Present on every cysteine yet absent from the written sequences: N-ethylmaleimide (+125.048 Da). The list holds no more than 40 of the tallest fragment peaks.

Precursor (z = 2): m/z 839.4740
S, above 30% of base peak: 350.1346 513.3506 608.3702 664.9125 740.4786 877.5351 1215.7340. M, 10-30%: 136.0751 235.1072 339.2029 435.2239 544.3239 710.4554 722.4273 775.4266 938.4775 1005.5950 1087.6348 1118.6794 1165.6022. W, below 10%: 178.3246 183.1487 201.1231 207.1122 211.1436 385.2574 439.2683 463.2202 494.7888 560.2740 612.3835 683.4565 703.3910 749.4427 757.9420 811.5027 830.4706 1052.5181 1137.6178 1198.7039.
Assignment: YADLPIQHGGIPLRK (almost certain)
Modified residues: none | Theoretical neutral mass: 1676.9362 Da | Matched intensity: 86% | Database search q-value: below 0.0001 | Specificity: one end was not made by the enzyme | Order taken from the database: P12-K15
Peak labels: 136.0751 -> Imm-Y; 183.1487 -> internal LP-CO; 207.1122 -> a2; 211.1436 -> internal LP; 235.1072 -> b2; 339.2029 -> internal PIQ; 350.1346 -> b3; 435.2239 -> a4; 439.2683 -> y8^2; 463.2202 -> b4; 494.7888 -> y9-NH3^2; 513.3506 -> y4; 560.2740 -> b5; 608.3702 -> y11^2; 664.9125 -> y12^2; 683.4565 -> y6; 722.4273 -> y13^2; 740.4786 -> y7; 757.9420 -> y14^2; 830.4706 -> precursor-H2O^2; 877.5351 -> y8; 938.4775 -> b8; 1005.5950 -> y9; 1052.5181 -> b10; 1118.6794 -> y10; 1165.6022 -> b11; 1198.7039 -> y11-NH3; 1215.7340 -> y11

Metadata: The study covers Yarrowia lipolytica and Rhodotorula toruloides. Experimental condition: strain: IFO0880; material: cells; method: label-free data-dependent acquisition, Orbitrap Fusion Lumos. Enzymatic digestion was performed using trypsin. Acquired with HCD fragmentation.